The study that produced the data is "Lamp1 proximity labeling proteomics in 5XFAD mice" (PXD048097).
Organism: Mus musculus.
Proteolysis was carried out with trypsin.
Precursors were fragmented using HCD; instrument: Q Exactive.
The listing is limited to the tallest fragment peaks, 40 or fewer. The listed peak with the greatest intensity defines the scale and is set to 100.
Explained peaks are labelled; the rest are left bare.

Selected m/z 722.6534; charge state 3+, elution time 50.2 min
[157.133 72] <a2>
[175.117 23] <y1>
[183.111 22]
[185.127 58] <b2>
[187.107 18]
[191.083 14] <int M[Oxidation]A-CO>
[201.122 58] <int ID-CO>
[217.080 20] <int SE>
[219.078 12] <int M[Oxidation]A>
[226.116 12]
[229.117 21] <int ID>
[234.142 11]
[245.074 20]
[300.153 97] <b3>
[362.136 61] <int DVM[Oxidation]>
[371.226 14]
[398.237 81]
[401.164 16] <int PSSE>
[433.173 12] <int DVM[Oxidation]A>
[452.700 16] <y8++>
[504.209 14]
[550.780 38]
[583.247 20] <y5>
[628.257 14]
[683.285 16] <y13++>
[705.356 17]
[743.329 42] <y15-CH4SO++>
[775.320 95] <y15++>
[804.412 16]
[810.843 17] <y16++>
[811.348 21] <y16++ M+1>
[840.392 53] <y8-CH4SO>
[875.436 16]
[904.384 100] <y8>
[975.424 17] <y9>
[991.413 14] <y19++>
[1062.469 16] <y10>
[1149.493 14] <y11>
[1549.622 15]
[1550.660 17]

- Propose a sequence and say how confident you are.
  AIDVM[Oxidation]APSSESSAPSHSM[Oxidation]SSR
Conf.: 0.99

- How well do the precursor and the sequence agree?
  Error in ppm: +0.9 (calculated m/z 722.6528).